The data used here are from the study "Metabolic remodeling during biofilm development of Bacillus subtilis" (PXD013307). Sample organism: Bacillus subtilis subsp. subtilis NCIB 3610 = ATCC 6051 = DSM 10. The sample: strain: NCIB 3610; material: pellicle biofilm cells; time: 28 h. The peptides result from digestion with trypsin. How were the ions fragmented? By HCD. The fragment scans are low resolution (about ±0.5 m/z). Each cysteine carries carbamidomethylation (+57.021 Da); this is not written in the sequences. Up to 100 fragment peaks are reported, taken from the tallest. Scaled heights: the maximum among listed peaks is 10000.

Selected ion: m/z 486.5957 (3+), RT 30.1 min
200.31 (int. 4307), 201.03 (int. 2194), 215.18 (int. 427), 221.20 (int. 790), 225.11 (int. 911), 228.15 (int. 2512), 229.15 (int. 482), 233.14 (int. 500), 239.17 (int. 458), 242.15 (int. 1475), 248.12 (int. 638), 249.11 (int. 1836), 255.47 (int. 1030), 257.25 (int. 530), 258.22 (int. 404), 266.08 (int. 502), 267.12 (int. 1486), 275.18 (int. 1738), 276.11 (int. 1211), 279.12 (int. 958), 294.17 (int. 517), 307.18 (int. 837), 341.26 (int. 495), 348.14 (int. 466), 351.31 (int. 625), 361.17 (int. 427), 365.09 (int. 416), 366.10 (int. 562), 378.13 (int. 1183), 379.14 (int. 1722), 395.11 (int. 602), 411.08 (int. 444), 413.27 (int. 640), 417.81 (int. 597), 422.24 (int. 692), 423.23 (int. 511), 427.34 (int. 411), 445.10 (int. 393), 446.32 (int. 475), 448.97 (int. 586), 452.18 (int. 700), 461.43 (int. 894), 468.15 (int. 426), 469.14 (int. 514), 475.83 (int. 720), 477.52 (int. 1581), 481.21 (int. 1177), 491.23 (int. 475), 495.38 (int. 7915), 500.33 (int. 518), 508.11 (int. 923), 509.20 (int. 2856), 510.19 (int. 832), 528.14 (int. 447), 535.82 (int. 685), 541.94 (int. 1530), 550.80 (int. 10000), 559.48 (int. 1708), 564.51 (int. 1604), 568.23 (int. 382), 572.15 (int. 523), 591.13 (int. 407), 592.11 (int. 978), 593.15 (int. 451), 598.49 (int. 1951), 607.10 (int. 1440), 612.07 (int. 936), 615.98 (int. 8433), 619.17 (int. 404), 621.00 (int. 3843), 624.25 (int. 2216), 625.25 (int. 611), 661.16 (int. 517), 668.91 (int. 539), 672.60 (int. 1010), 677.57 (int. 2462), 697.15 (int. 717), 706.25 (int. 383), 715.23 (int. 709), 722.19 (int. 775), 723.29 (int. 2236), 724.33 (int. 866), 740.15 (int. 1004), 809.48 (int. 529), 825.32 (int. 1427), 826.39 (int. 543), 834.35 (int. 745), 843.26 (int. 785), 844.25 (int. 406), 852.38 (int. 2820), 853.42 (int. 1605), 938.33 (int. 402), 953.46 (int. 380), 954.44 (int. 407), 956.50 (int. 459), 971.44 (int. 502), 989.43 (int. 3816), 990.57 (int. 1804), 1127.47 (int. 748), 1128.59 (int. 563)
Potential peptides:
#1 NIIQHEVDSFKK (99%)
Modified residues: none
Molecular formula: C65H104N18O20
Calculated mass: 1456.7674 Da
Backbone bonds with an ion: 10 of 11
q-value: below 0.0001
Measured neutral mass: 1456.765 Da
Residues the ladder does not order: none
Ion assignments:
615.98	y10++
495.38	y8++
989.43	y8+
509.20	y4+
852.38	y7+
228.15	b2+
723.29	y6+
624.25	y5+
990.57	y8+ 13C
275.18	y2+
559.48	y9++
853.42	y7+ 13C
672.60	y11++
592.11	b10++
724.33	y6+ 13C
510.19	y4+ 13C
834.35	b7+
452.18	b4-NH3+
422.24	y3+
625.25	y5+ 13C
469.14	b4+
341.26	b3+
491.23	y4-H2O+